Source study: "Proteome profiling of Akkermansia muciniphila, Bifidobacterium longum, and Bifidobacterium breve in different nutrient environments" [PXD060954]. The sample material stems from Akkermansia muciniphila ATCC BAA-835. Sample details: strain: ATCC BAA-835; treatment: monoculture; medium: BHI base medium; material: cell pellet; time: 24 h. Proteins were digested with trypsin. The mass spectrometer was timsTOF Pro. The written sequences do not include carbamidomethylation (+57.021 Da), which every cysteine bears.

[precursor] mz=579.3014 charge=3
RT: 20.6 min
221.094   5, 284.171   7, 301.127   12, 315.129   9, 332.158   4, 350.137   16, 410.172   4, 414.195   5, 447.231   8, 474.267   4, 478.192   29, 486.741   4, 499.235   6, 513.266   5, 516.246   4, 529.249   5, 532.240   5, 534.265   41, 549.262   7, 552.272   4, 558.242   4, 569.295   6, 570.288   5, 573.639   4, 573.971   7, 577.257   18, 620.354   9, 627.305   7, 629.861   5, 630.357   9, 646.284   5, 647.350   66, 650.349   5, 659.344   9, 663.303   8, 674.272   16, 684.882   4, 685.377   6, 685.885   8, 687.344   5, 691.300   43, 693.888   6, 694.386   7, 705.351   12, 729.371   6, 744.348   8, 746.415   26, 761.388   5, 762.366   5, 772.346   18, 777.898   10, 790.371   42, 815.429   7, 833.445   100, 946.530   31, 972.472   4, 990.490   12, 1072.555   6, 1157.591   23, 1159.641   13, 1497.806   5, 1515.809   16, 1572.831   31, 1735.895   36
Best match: YGEQVNVLSVLSYHK
Probability correct: 0.99
Mods: none; Chemical formula: C79H122N20O24; Share of listed intensity explained: 75%; Bonds covered: 13 of 14; Protein match: Tetratricopeptide TPR_2 repeat protein (Amuc_1240, B2URI0); Observed mass: 1734.882 Da
Assigned peaks: 284.171 [y2], 447.231 [y3], 534.265 [y4], 647.350 [y5], 746.415 [y6], 833.445 [y7], 946.530 [y8], 1159.641 [y10], 629.861 [y11²⁺], 693.888 [y12²⁺], 1515.809 [y13], 1572.831 [y14], 221.094 [b2], 350.137 [b3], 478.192 [b4], 577.257 [b5], 691.300 [b6], 790.371 [b7], 990.490 [b9], 815.429 [y7-H2O], 684.882 [y12-H2O²⁺], 685.377 [y12-NH3²⁺], 1497.806 [y13-H2O], 674.272 [b6-NH3], 972.472 [b9-H2O], 549.262 [a5], 663.303 [a6], 1735.895 [parent], 301.127 [int YH], 315.129 [int GEQ], 414.195 [int GEQV], 685.885 [y12-NH3²⁺ iso1], 694.386 [y12²⁺ iso1]